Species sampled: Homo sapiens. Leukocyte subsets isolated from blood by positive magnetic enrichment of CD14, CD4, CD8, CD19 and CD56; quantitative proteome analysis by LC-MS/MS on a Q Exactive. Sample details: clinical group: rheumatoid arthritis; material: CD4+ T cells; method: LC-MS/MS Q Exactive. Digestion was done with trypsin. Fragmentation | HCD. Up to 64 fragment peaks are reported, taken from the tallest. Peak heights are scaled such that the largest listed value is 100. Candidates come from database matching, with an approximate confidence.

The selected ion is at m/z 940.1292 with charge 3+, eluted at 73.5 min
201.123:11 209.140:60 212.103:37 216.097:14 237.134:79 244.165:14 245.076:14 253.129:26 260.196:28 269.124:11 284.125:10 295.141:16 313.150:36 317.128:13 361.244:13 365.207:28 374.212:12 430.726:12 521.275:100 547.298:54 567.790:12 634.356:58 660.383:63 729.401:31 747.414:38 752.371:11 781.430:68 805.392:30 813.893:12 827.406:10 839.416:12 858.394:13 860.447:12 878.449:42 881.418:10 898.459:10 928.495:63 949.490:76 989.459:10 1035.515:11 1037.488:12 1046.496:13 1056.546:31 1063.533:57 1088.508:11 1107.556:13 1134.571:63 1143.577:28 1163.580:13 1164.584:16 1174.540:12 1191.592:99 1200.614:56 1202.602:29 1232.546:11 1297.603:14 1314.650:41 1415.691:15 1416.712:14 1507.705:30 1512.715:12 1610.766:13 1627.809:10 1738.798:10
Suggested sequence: HVGPGVLSMANAGPNTNGSQFFIC[Carbamidomethyl]TIK selected as M+1 [90%]
Calculated mass: 2816.3738 Da
Species: Homo sapiens
Measured neutral mass: 2817.366 Da (M+1 peak)
Order not fixed by the main ion series: H1-V2, G3-V6, P14-N15, I26-K27
Peak annotations:
260.196	y(2)
361.244	y(3)
521.275	y(4)
634.356	y(5)
781.430	y(6)
928.495	y(7)
1056.546	y(8)
1143.577	y(9)
1200.614	y(10)
1314.650	y(11)
1415.691	y(12)
813.893	y(14)²⁺
237.134	b(2)
547.298	b(6)
660.383	b(7)
747.414	b(8)
374.212	b(8)²⁺
878.449	b(9)
949.490	b(10)
1063.533	b(11)
1134.571	b(12)
567.790	b(12)²⁺
1191.592	b(13)
752.371	b(16)²⁺
881.418	b(19)²⁺
1512.715	y(13)-NH3
805.392	y(14)-NH3²⁺
729.401	b(8)-H2O
365.207	b(8)-H2O²⁺
860.447	b(9)-H2O
430.726	b(9)-H2O²⁺
209.140	a(2)
201.123	int(LS)
212.103	int(PN)
216.097	int(NT)
269.124	int(GPN)
295.141	int(FF)
313.150	int(PNT)
317.128	int(MAN)